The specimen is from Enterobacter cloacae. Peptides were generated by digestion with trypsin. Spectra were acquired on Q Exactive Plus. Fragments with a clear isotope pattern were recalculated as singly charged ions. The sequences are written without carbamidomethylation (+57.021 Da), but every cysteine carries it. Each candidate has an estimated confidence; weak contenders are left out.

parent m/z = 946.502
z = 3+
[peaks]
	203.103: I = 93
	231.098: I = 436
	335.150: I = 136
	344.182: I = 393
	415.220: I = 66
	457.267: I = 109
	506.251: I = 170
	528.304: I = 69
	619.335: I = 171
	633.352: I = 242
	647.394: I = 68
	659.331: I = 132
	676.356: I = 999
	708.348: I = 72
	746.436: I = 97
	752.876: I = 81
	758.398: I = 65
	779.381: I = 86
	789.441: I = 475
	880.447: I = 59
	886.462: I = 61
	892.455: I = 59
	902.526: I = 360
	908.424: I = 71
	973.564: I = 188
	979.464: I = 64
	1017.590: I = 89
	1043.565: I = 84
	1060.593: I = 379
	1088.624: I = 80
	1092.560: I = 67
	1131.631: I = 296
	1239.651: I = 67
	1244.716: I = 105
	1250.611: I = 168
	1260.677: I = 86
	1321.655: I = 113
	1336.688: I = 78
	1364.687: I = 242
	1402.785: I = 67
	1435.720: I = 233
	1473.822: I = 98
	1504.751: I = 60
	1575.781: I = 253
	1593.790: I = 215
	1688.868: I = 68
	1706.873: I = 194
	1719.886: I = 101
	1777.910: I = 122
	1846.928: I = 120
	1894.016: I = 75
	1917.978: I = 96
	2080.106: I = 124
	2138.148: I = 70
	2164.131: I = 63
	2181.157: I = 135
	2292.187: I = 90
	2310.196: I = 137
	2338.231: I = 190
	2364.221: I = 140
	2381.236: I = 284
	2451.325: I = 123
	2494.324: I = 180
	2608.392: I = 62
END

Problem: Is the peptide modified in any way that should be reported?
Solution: Yes, the peptide has carbamylation on K26.

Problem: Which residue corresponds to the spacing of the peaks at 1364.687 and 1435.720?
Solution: The observed gap, 71.033, agrees with the residue mass of alanine (A), 71.037.

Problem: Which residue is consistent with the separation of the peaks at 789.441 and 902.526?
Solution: The difference is 113.085, which corresponds to leucine or isoleucine (L/I), residue mass 113.084.

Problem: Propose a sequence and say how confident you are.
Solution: TEIIAETGAGQHGVASALASALLGLK(+43.01)CR (high, 90%)

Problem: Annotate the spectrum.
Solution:
- y2, 335.150
- y3, 506.251
- y4, 619.335
- y5, 676.356
- y6, 789.441
- y7, 902.526
- y8, 973.564
- y9, 1060.593
- y10, 1131.631
- y11, 1244.716
- y13, 1402.785
- y14, 1473.822
- y21, 2080.106
- y22, 2181.157
- y23, 2310.196
- y24, 2381.236
- y25, 2494.324
- b2, 231.098
- b3, 344.182
- b4, 457.267
- b5, 528.304
- b7, 758.398
- b14, 1364.687
- b15, 1435.720
- b17, 1593.790
- b18, 1706.873
- b19, 1777.910
- y5-NH3, 659.331
- y9-NH3, 1043.565
- y22-NH3, 2164.131
- y23-H2O, 2292.187
- y24-NH3, 2364.221
- b16-H2O, 1504.751
- b16-H2O^2+, 752.876
- b17-H2O, 1575.781
- b18-H2O, 1688.868
- b19-H2O^2+, 880.447
- b20-H2O, 1846.928
- b21-H2O, 1917.978
- a2, 203.103
- a14, 1336.688
- internal-IAET, 415.220